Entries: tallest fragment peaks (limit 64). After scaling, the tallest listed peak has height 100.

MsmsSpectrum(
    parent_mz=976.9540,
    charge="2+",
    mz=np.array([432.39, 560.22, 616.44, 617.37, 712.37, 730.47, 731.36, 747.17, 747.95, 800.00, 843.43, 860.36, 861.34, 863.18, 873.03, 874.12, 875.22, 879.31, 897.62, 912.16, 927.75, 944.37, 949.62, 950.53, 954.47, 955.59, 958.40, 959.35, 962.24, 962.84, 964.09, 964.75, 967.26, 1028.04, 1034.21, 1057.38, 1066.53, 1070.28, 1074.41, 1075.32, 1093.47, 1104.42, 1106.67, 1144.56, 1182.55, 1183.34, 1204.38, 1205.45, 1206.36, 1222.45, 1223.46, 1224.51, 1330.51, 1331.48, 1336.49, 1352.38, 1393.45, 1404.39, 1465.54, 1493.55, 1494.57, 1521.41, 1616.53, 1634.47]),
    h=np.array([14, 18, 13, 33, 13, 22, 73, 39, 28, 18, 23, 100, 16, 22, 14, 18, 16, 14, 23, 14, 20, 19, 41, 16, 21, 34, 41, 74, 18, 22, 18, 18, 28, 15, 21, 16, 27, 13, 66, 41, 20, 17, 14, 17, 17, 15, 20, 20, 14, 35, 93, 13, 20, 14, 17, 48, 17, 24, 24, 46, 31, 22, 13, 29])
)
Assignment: VSATELEC(+45.99)TIENGGALGSR - 99%
Modifications: methylthio (MMTS) blocking on C8; Calculated monoisotopic mass: 1951.8979 Da; Precursor mass error: -2.3 ppm; Share of listed intensity explained: 46%; Cleavages seen: 10 of 18
Peak labels: [(432.39, "y4"), (560.22, "y6"), (617.37, "y7"), (712.37, "b7-H2O"), (730.47, "b7"), (731.36, "y8"), (860.36, "y9"), (879.31, "b8"), (962.24, "b9-H2O"), (1057.38, "y11-NH3"), (1074.41, "y11"), (1075.32, "y11 iso1"), (1093.47, "b10"), (1204.38, "b11-H2O"), (1222.45, "b11"), (1223.46, "y12"), (1224.51, "y12 iso1"), (1336.49, "b12"), (1352.38, "y13"), (1393.45, "b13"), (1465.54, "y14"), (1521.41, "b15"), (1616.53, "b16-H2O"), (1634.47, "b16")]

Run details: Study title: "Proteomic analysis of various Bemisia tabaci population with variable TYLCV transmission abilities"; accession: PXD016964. Source organism: Bemisia tabaci. The sample: material: whole adult insects; medium: cotton seedlings. The peptides result from digestion with trypsin. MS instrument: LTQ Orbitrap Velos. Fragment tolerance: 0.5 m/z.